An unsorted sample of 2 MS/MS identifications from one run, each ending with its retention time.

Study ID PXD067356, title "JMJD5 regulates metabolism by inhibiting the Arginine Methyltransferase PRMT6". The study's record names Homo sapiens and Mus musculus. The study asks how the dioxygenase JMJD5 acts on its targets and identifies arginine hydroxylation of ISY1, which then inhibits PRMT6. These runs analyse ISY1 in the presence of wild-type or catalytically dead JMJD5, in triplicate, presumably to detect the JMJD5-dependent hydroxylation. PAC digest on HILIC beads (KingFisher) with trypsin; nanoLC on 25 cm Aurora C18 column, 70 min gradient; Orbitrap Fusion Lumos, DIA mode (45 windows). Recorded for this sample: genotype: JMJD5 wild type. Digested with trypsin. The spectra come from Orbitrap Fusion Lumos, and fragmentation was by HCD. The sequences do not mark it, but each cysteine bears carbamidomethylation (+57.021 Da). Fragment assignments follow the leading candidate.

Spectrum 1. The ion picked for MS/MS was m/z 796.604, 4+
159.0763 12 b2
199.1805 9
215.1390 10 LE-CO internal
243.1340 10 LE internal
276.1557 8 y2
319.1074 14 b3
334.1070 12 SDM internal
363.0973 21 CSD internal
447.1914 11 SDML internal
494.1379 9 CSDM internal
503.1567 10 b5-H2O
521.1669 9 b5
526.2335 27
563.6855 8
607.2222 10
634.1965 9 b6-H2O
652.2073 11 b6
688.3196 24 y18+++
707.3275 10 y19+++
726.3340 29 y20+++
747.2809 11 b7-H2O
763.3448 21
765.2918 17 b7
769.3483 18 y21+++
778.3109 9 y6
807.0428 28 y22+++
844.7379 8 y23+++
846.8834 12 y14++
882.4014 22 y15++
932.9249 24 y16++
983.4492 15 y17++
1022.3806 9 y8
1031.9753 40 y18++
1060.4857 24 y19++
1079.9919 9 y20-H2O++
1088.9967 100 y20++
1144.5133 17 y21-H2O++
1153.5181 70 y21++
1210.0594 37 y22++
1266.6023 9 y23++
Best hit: SACSDMLLEGGPTTASVREAKEDEEDEEK
Reliability: 0.99
Recorded at 32.8 min

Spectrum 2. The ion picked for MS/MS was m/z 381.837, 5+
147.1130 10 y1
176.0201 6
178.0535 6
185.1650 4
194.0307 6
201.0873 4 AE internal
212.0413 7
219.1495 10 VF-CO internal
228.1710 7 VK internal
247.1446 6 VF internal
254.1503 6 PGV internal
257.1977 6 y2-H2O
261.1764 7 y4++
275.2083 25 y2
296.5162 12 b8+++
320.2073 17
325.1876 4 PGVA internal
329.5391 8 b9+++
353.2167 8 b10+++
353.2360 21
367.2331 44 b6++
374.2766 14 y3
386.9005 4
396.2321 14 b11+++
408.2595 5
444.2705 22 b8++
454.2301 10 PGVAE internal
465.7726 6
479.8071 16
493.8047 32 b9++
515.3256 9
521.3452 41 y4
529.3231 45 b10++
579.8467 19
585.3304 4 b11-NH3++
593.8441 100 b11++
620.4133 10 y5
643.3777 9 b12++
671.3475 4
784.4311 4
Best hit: RARLVHPGVAEVVFVKK
Reliability: 0.99
Recorded at 28.9 min